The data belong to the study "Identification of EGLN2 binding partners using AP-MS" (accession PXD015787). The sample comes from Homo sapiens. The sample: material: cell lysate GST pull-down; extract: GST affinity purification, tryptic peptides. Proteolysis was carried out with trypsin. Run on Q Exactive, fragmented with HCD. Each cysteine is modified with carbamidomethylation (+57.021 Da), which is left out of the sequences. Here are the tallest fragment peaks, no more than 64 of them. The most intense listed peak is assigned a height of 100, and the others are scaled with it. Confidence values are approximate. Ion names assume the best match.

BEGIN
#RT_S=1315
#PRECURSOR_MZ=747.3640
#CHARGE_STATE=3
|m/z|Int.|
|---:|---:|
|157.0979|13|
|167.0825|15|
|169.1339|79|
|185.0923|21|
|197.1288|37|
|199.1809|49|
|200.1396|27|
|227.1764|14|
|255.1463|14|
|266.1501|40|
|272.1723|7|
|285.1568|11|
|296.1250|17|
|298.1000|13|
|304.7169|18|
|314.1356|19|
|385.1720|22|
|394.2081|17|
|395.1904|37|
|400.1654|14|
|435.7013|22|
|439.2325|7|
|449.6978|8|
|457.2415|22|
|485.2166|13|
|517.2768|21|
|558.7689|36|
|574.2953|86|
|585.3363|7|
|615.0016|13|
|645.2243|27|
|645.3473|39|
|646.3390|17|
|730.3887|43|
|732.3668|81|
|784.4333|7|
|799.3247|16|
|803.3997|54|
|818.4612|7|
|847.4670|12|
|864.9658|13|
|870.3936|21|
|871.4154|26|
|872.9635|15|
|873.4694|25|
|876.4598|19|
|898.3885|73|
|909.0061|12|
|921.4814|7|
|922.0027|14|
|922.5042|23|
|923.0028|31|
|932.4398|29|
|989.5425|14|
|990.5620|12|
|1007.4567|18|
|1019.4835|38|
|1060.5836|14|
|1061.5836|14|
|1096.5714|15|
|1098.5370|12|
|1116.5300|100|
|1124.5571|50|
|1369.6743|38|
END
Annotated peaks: y2 (272.17), y5 (517.28), y6 (574.30), y8 (732.37), y9 (803.40), y10 (932.44), y11 (1019.48), y12 (1116.53), y12 2+ (558.77), y15 (1369.67), y20 2+ (1007.46), b2 (227.18), b7 (871.42), b10 (1124.56), y2-NH3 (255.15), a2 (199.18), int. GV (157.10), int. PS-H2O (167.08), int. VP-CO (169.13), int. PS (185.09), int. VP (197.13), int. PSE-H2O (296.13), int. HC (298.10), int. PSE (314.14), int. PSEA (385.17), int. PSYH (485.22)
Match: LLPSYHCPGVPSEASAGSGTPR (90%)
PTMs: only the fixed ones
Monoisotopic mass: 2239.0692 Da
Precursor mass error: +0.4 ppm
Explained intensity: 55%
Protein match: Prolyl hydroxylase EGLN2 (EGLN2, Q96KS0)
Protein positions: 44-65
Protein's organism: Homo sapiens
Observed mass: 2239.070 Da